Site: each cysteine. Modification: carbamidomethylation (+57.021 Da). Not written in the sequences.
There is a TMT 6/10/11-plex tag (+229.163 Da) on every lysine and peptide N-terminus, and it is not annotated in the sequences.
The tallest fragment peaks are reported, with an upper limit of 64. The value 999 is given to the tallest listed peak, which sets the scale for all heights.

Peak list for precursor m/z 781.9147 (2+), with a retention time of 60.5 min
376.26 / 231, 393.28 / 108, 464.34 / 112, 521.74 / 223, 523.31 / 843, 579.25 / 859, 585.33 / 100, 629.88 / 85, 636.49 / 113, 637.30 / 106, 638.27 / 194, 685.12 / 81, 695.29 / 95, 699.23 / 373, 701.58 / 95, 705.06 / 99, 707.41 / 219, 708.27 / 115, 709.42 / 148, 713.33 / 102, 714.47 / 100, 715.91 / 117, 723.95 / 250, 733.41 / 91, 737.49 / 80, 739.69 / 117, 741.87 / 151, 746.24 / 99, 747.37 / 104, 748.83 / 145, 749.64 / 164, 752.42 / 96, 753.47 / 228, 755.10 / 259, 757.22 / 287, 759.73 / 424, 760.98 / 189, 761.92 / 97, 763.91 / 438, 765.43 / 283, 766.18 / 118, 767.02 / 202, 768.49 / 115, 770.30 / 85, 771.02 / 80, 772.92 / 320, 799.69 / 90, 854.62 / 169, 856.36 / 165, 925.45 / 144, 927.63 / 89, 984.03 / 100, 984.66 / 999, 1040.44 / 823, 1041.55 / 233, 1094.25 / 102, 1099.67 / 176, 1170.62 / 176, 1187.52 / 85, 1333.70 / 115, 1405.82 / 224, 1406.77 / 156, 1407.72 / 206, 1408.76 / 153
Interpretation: YADGAFADFK
Certainty: 0.99
PTMs: only the fixed ones | Calculated monoisotopic mass: 1561.8182 Da | Mass error: -2.2 ppm | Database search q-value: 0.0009 | Measured neutral mass: 1561.815 Da | Order not fixed by the main ion series: none
Peaks accounted for: {"y1+": 376.26, "b1+": 393.28, "b2+": 464.34, "y2+": 523.31, "b3+": 579.25, "b4+": 636.49, "y3+": 638.27, "b5+": 707.41, "b5+ M+1": 708.27, "y4+": 709.42, "prec-H2O++": 772.92, "b6+": 854.62, "y5+": 856.36, "b7+": 925.45, "y6+": 927.63, "y7+": 984.66, "b8+": 1040.44, "b8+ M+1": 1041.55, "y8+": 1099.67, "y9+": 1170.62, "b9+": 1187.52}

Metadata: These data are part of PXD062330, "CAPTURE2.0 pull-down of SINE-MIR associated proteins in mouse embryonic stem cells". The sample was prepared from Mus musculus. The proteins had been digested by trypsin. MS/MS on Orbitrap Eclipse, fragmentation by CID. Low-resolution MS/MS; allow 0.5 m/z on fragment masses.